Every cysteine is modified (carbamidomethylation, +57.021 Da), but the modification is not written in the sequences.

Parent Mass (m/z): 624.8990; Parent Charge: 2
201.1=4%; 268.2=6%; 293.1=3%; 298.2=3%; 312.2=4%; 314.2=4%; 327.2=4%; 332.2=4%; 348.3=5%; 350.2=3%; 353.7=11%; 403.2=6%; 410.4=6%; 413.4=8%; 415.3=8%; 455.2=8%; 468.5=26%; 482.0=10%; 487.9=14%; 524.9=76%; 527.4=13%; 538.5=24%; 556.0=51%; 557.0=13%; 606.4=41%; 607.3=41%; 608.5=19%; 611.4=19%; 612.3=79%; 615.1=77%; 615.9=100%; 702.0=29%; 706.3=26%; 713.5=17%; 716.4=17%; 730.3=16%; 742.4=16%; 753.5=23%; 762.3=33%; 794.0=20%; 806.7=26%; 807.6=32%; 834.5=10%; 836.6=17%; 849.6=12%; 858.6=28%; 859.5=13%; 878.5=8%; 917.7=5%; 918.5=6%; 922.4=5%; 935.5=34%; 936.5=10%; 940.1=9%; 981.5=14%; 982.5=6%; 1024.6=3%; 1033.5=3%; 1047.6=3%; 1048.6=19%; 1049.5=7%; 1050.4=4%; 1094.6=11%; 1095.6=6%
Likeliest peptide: SLLGK(+8.01)DVLFLK(+8.01)
Match confidence: 0.99
Modifications: a heavy SILAC label on K5 and a heavy SILAC label on K11 | Chemical formula: C47[13C]12H101N9[15N]4O15 | Precursor error: +0.8 ppm | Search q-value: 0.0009 | Neutral mass: 1247.783 Da
Fragment assignments:
201.1: b2
268.2: y2
314.2: b3
415.3: y3
468.5: y8²⁺
524.9: y9²⁺
615.9: p-H2O²⁺
742.4: y6
834.5: b8
878.5: y7
917.7: y8-H2O
918.5: y8-NH3
935.5: y8
936.5: y8 iso1
981.5: b9
982.5: b9 iso1
1048.6: y9
1049.5: y9 iso1
1094.6: b10
1095.6: b10 iso1

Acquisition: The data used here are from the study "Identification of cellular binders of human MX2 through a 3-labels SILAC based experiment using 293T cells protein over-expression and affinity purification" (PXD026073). In terms of species, the sample is from Homo sapiens. The study searches for cellular proteins that bind the interferon-induced antiviral protein MX2 in human 293T cells. Tagged MX2, MX1, the MX2 R11-13A mutant, GFP or GFP fused to the MX2 amino-terminal domain, or empty vector were over-expressed in cells labelled by 3-plex SILAC, affinity purified, pooled and compared by binding protein ratios. Sample conditions: strain: 293T; material: cell lysate; extract: streptavidin affinity purification. The protease used was trypsin. Spectra from LTQ Orbitrap Velos. Fragment m/z values are accurate only to about 0.5.